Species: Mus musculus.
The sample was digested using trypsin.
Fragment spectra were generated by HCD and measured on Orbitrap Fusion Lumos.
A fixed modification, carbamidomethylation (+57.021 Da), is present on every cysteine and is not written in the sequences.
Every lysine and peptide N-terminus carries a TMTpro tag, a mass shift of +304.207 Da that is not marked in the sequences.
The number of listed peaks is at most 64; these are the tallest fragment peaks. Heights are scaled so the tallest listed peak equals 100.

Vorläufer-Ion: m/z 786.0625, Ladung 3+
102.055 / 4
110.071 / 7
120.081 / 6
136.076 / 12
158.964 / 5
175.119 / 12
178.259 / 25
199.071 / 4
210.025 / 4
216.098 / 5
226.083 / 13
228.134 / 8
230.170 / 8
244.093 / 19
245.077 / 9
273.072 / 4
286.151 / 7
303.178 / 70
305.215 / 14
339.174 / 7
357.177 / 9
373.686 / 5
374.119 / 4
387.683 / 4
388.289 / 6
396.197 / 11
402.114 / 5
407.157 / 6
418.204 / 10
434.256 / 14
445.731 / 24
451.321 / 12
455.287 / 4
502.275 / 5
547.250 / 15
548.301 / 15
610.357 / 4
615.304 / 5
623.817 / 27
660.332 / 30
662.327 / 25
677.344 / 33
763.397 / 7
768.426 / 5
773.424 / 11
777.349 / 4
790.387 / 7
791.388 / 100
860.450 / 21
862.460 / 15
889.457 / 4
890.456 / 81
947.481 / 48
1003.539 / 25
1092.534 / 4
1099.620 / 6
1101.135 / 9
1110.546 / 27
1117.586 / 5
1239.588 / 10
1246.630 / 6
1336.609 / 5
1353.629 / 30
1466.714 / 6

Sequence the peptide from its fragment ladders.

The neutral mass of the precursor (m/z 786.0625, 3+) is 2355.166 Da.

y ions in order from the C-terminus, measured from water plus a proton (19.018):
y1 175.119: +156.101 = R
y2 303.178: +128.059 = Q
y3 418.204: +115.026 = D
y4 547.250: +129.046 = E
y5 660.332: +113.082 = L/I
y6 773.424: +113.092 = L/I
y7 860.450: +87.026 = S
y8 947.481: +87.031 = S
y9 1110.546: +163.065 = Y
y10 1239.588: +129.042 = E
y11 1353.629: +114.041 = N
y12 1466.714: +113.085 = L/I
MH+ minus the last y ion: 889.46 = a stretch of undetermined residues

Stepping through the b ions from the N-terminus, beginning from a proton (1.007):
b1 434.256: +433.249 = E with the terminal +304.21
b2 548.301: +114.045 = N
b3 677.344: +129.043 = E
b4 791.388: +114.044 = N
b5 890.456: +99.068 = V
b6 1003.539: +113.083 = L/I
b7 1117.586: +114.047 = N
b8 1246.630: +129.044 = E

ENENVINEYSSILEDQR is the matched peptide, and its calculated mass is 2355.151 Da. These steps cannot tell L from I.

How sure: near certain
Identified fragments:
y1 175.12
y2 303.18
y3 418.20
y4 547.25
y5 660.33
y6 773.42
y7 860.45
y8 947.48
y9 1110.55
y10 1239.59
y11 1353.63
y12 1466.71
b1 434.26
b2 548.30
b3 677.34
b4 791.39
b5 890.46
b6 1003.54
b7 1117.59
b8 1246.63
y2-NH3 286.15
y9-H2O 1092.53
y11-NH3 1336.61
a4 763.40
a5 862.46
int NE-CO 216.10
int NE-H2O 226.08
int IN 228.13
int NE 244.09
int ED 245.08
int INE 357.18
int NEY 407.16
immonium E 102.06
immonium Y 136.08
whole tag 305.22